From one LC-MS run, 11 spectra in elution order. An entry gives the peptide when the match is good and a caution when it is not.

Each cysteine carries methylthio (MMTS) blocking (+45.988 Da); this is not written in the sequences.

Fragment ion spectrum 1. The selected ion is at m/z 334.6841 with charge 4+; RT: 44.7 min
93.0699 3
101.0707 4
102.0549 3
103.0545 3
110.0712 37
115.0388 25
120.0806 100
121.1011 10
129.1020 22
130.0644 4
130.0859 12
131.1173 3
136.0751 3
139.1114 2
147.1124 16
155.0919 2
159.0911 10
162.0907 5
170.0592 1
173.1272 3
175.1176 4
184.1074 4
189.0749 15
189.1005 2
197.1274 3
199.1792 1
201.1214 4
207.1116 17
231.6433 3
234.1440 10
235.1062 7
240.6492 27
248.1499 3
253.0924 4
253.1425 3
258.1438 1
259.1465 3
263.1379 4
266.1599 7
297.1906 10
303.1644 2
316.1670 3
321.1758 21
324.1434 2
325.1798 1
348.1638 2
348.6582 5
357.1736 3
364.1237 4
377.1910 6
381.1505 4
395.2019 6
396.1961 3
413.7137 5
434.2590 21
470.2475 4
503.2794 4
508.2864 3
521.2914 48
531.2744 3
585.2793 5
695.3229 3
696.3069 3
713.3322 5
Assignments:
ion	m/z
y1+ +K	147.1124
y3+ +HW	470.2475
y4+ +D	585.2793
y5+ +Q	713.3322
y5++	357.1736
y6++ +L	413.7137
b2+ +HK	266.1599
b3+ +E	395.2019
b4+ +I	508.2864
y1-H2O+	129.1020
y1-NH3+	130.0859
y2-NH3+	316.1670
y5-H2O+	695.3229
y5-NH3+	696.3069
y5-H2O++	348.1638
y5-NH3++	348.6582
b2-H2O+	248.1499
b3-H2O+	377.1910
b3-H2O++	189.1005
internal-QDH	381.1505
imm(Q)	101.0707
imm(E)	102.0549
imm(H)	110.0712
imm(W)	159.0911
Interpretation: HKEILQDHWK isolated at M+2 (99%)
Formula: C61H92N18O16
Theoretical neutral mass: 1332.6939 Da
Protein match: Golgi SNAP receptor complex member 1 (GOS1, P38736)
Residues whose order the peaks leave open: H1-K2, H8-W9

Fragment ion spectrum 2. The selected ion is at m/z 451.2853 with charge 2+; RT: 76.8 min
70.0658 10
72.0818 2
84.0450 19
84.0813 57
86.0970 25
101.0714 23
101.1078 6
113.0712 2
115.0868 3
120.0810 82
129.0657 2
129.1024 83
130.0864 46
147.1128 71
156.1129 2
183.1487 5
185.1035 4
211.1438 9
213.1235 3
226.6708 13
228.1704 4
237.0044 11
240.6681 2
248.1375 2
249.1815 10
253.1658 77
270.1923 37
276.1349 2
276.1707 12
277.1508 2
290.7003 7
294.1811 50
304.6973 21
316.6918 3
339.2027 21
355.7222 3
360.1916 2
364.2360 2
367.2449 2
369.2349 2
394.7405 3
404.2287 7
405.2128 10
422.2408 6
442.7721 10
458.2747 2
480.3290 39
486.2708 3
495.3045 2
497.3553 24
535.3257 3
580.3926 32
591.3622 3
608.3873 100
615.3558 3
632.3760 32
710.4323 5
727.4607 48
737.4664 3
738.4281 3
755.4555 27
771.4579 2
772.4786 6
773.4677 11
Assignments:
ion	m/z
y1+ +K	147.1128
y2+ +F	294.1811
y3+ +Q	422.2408
y4+ +L	535.3257
y5+ +P	632.3760
y5++	316.6918
y6++ +R	394.7405
b2+ +LR	270.1923
b3+ +P	367.2449
b4+ +L	480.3290
b4++	240.6681
b5+ +Q	608.3873
b5++	304.6973
b6+ +F	755.4555
y1-H2O+	129.1024
y1-NH3+	130.0864
y2-H2O+	276.1707
y2-NH3+	277.1508
y3-H2O+	404.2287
y3-NH3+	405.2128
y5-NH3+	615.3558
y6-NH3+	771.4579
b2-NH3+	253.1658
b5-NH3+	591.3622
b6-NH3+	738.4281
a5+	580.3926
a6+	727.4607
parent-NH3++	442.7721
internal-PL-CO	183.1487
internal-PL	211.1438
internal-QF-CO	248.1375
internal-QF	276.1349
internal-PLQ	339.2027
internal-PLQF	486.2708
internal-RPLQ	495.3045
imm(P)	70.0658
imm(Q-NH3)	84.0450
imm(K-NH3)	84.0813
imm(L/I)	86.0970
imm(Q)	101.0714
imm(K)	101.1078
imm(F)	120.0810
Interpretation: LRPLQFK (99%)
Formula: C43H72N12O9
Theoretical neutral mass: 900.5545 Da
Protein match: Small ribosomal subunit protein eS7A (RPS7A, P26786)
Residues whose order the peaks leave open: none

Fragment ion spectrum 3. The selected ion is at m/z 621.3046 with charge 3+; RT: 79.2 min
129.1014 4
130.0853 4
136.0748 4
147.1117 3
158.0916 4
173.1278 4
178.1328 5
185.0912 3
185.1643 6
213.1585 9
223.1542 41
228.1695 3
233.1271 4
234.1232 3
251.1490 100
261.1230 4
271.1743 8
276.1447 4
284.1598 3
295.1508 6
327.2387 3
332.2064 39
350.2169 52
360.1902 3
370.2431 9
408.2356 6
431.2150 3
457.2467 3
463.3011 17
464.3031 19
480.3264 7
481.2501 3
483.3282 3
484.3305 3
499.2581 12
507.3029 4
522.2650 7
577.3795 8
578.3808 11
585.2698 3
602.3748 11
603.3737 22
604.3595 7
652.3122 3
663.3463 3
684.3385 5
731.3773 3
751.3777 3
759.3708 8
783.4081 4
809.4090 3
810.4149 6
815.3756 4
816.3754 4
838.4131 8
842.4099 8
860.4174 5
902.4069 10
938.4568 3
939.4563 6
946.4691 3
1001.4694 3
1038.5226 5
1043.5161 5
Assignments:
ion	m/z
y1+ +K	147.1117
y5+	652.3122
y6+ +Y	815.3756
y7+ +S	902.4069
y8+ +V	1001.4694
b5+	499.2581
b7+ +PY	759.3708
b8+ +T	860.4174
y1-H2O+	129.1014
y1-NH3+	130.0853
y2-H2O+	228.1695
y6-CH4SO+	751.3777
y9-CH4SO+	1038.5226
b5-H2O+	481.2501
b8-H2O+	842.4099
a7+	731.3773
imm(Y)	136.0748
y6+ M+1	816.3754
Interpretation: ARPSSPYTVSYMM[+15.9949]QVK isolated at M+1 (45%) or ARPSSPYTVSYM[+15.9949]MQVK isolated at M+1 (45%)
The peaks do not settle the modification site.
Protein match: Pleiotropic ABC efflux transporter of multiple drugs (PDR5, P33302)

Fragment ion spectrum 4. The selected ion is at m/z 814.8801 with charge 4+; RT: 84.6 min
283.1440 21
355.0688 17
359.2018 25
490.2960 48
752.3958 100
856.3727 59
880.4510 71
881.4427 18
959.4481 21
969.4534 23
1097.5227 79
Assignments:
ion	m/z
y4+	490.2960
y6+ +FD	752.3958
y7+ +Q	880.4510
b8+	856.3727
b9+ +I	969.4534
b10+ +Q	1097.5227
y3-H2O+	359.2018
Interpretation: LGSPDRDDIQQNSEYKDYNHQFDITTR isolated at M+1 (60%) or something else (40%)

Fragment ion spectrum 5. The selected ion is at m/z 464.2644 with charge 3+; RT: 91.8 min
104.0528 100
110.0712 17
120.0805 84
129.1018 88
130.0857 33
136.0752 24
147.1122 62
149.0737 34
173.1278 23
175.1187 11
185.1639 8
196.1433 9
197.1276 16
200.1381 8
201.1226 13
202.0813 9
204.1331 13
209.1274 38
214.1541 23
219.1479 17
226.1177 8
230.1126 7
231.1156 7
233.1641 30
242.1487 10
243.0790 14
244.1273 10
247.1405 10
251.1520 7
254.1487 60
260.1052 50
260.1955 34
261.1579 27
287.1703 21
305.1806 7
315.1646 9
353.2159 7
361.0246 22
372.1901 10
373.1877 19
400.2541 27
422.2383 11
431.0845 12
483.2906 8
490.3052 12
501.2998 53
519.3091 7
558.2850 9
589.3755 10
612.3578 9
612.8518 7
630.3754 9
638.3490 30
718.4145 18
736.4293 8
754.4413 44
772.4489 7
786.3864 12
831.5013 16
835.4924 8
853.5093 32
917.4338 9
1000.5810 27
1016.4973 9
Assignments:
ion	m/z
y1+ +K	147.1122
y2+ +I	260.1955
y4+ +MV	490.3052
y5+ +V	589.3755
y6+ +E	718.4145
y7+ +L	831.5013
y11++	638.3490
b2+ +IS	201.1226
b3+ +N	315.1646
b5+ +DK	558.2850
y1-H2O+	129.1018
y1-NH3+	130.0857
a2+	173.1278
a3+	287.1703
imm(M)	104.0528
Interpretation: ISNDKLEVMVIK isolated at M+2 (90%)
Formula: C61H109N15O19S
Theoretical neutral mass: 1387.7745 Da
Protein match: Importin beta-like protein KAP122 (KAP122, P32767)
Residues whose order the peaks leave open: D4-K5, M9-V10

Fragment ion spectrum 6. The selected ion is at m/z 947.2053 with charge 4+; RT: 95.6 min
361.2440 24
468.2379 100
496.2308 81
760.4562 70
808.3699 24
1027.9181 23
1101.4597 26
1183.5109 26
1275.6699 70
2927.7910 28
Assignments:
ion	m/z
y3+ +TLK	361.2440
y7+	760.4562
y11+	1275.6699
b4+	496.2308
b7+ +PSQ	808.3699
a4+	468.2379
Interpretation: MLNHPSQGSDDAQDEKQGDFPVIEEEKTQAVTLK isolated at M+1 (35%) or MLNHPSQGSDDAQ[+0.9840]DEKQGDFPVIEEEKTQAVTLK (10%) or MLNHPSQGSDDAQDEKQ[+0.9840]GDFPVIEEEKTQAVTLK (10%) or something else (45%)
Either deamidation, or the instrument picked a heavier isotope.

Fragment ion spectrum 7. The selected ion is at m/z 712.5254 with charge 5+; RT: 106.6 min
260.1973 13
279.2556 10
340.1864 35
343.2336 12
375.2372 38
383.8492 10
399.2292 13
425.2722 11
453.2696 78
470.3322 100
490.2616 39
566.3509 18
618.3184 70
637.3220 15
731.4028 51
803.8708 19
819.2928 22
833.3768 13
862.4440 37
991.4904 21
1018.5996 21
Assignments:
ion	m/z
y3+ +TVR	375.2372
y4+ +D	490.2616
y5+ +Q	618.3184
y6+ +L	731.4028
y7+ +M	862.4440
y8+ +E	991.4904
b3+ +TKL	343.2336
Interpretation: TKLSESEQHYFN[+0.9840]SYDHYGIHEEMLQDTVR isolated at M+1 (50%) or TKLSESEQHYFNSYDHYGIHEEMLQDTVR isolated at M+2 (25%) or TKLSESEQ[+0.9840]HYFNSYDHYGIHEEMLQDTVR isolated at M+1 (15%)
Either deamidation, or the instrument picked a heavier isotope.
Protein match: Protein arginine N-methyltransferase 1 (HMT1, P38074)

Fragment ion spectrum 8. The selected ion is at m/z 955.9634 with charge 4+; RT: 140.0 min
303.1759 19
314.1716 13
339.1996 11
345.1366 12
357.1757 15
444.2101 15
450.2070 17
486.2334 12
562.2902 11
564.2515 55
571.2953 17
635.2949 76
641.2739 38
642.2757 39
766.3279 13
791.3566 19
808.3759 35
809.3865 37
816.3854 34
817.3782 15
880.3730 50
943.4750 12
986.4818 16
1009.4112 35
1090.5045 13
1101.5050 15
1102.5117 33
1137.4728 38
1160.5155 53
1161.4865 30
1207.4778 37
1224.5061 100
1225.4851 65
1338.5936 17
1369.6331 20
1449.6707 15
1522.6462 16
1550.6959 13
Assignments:
ion	m/z
y2+ +QR	303.1759
y3+ +M[+15.9949]	450.2070
y4+ +N	564.2515
y5+ +A	635.2949
y6+ +M	766.3279
y7+ +N	880.3730
y8+ +E	1009.4112
y9+ +Q	1137.4728
y10+ +S	1224.5061
y13+ +NAI	1522.6462
b3+ +LNE	357.1757
b4+ +S	444.2101
y5-CH4SO+	571.2953
y10-NH3+	1207.4778
internal-PLQ	339.1996
internal-SQE	345.1366
Interpretation: LNESPLQGTN[+0.9840]KPGISEAFISNVNAISQENMANM[+15.9949]QR isolated at M+1 (30%) or LNESPLQGTNKPGISEAFISN[+0.9840]VNAISQENMANM[+15.9949]QR isolated at M+1 (25%) or LNESPLQGTNKPGISEAFISNVN[+0.9840]AISQENMANM[+15.9949]QR isolated at M+1 (15%) or LNESPLQGTNKPGISEAFISNVNAISQENMANM[+15.9949]QR isolated at M+2 (10%) or something else (20%)
Either deamidation, or the instrument picked a heavier isotope.

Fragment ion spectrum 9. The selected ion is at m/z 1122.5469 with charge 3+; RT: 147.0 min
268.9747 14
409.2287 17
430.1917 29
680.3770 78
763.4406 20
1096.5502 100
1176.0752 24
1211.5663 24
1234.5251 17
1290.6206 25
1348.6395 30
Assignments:
ion	m/z
y3+ +PHR	409.2287
y6+ +AVT	680.3770
y10+	1096.5502
y11+ +D	1211.5663
y12+ +H	1348.6395
y22++	1176.0752
b4+	430.1917
Interpretation: NVDTIDKLDVTGLFGGSFHHDGPFDAVTPHR isolated at M+1 (55%) or something else (45%)

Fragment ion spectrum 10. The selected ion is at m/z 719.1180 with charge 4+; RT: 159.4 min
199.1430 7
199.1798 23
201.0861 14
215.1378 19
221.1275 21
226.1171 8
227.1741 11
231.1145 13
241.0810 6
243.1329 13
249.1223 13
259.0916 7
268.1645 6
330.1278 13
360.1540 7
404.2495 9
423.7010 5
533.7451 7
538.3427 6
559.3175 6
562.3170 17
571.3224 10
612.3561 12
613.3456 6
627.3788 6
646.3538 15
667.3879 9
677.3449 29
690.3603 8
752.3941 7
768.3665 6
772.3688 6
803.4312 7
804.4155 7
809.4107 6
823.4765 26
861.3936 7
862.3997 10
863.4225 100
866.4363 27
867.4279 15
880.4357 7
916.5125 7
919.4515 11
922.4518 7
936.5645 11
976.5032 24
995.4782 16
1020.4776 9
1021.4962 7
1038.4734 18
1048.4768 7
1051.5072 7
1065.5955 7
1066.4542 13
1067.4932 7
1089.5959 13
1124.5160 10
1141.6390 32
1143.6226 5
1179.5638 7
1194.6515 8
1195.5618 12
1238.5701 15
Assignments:
ion	m/z
y5+	690.3603
y6+ +L	803.4312
y7+ +I	916.5125
y9+ +PQ	1141.6390
y9++	571.3224
b2+ +FT	249.1223
b9+	1038.4734
y9-H2O++	562.3170
b2-H2O+	231.1145
b3-H2O+	360.1540
b9-H2O+	1020.4776
a2+	221.1275
Interpretation: FTEFAAEIEHDVQTLPQILYHDKK isolated at M+1 (90%)
Formula: C132H198N32O40
Theoretical neutral mass: 2871.4443 Da
Protein match: U3 small nucleolar RNA-associated protein 20 (UTP20, P35194)
Residues whose order the peaks leave open: F1-T2, E3-E9, H10-L15, P16-Q17, Y20-K24

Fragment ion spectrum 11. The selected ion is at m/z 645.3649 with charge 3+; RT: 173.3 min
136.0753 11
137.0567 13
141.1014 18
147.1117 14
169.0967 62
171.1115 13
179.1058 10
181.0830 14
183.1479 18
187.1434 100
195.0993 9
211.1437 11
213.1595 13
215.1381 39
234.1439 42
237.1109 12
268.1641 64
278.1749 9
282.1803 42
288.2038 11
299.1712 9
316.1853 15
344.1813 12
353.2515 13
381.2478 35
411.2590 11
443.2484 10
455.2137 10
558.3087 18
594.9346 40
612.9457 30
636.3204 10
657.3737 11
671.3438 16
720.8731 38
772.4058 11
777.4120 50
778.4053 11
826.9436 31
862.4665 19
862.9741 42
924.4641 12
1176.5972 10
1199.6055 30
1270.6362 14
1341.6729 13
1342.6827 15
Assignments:
ion	m/z
y1+ +K	147.1117
y2+ +S	234.1439
y9+	924.4641
y12+ +GAF	1199.6055
y13+ +A	1270.6362
y14+ +A	1341.6729
y14++	671.3438
y15++ +V	720.8731
y16++ +L	777.4120
y17++ +V	826.9436
y18++ +A	862.4665
b2+ +LP	211.1437
b3+ +A	282.1803
b4+ +V	381.2478
a2+	183.1479
a4+	353.2515
internal-PAV	268.1641
internal-AVQ	299.1712
y14+ M+1	1342.6827
Interpretation: LPAVLVAAGAFDAAVQALSK plus a sodium ion in place of a proton (+21.982 Da), site not determined (90%)
Protein match: Coatomer subunit alpha (COP1, P53622)

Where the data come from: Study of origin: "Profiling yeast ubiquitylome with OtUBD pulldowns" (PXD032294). Source organism: Saccharomyces cerevisiae. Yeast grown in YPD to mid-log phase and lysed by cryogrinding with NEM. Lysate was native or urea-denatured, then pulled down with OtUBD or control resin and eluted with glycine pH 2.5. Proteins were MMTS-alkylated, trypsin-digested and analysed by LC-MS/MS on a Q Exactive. The sample: material: whole cell lysate, affinity pulldown eluate; medium: YPD; time: mid-exponential phase. Digestion enzyme: trypsin. Spectra from Q Exactive.